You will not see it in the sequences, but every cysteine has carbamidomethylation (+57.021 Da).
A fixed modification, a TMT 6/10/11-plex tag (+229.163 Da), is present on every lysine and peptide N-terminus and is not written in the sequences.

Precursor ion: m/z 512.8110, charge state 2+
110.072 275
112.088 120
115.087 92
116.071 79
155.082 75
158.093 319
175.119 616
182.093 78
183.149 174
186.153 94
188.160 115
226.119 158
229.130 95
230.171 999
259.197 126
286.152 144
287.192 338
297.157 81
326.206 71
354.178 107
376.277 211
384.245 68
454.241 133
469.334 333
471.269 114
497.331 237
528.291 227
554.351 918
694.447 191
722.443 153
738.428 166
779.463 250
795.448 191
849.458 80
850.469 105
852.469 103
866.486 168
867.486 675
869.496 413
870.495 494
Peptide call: GPIGPAGAR
Certainty: 99%
Alternative assignments: none close
Modifications: only the fixed ones
Chemical formula: C42[13C]4H78N13[15N]O12
Precursor error: +4.5 ppm
Matched intensity: 62%
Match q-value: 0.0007
From protein: Collagen alpha-1(I) chain (Col1a1, P11087)
Protein positions: 1065-1073
Species: Mus musculus
Termini: one end was not made by the enzyme
Marked peaks: R-NH3 immonium at 112.09, internal GP at 155.08, y_1-NH3 at 158.09, y_1 at 175.12, internal GPA at 226.12, y_2-NH3 at 229.13, intact tag at 230.17, a_1 at 259.20, y_3-NH3 at 286.15, b_1 at 287.19, internal PAGA at 297.16, b_2 at 384.25, y_5-NH3 at 454.24, a_3 at 469.33, y_5 at 471.27, b_3 at 497.33, y_6 at 528.29, b_4 at 554.35, a_6 at 694.45, b_6 at 722.44, y_8 at 738.43, b_7 at 779.46

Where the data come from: organism=Mus musculus. Recorded for this sample: material: skeletal muscle. Proteolysis was carried out with trypsin. The experiment used Q Exactive HF as its mass spectrometer.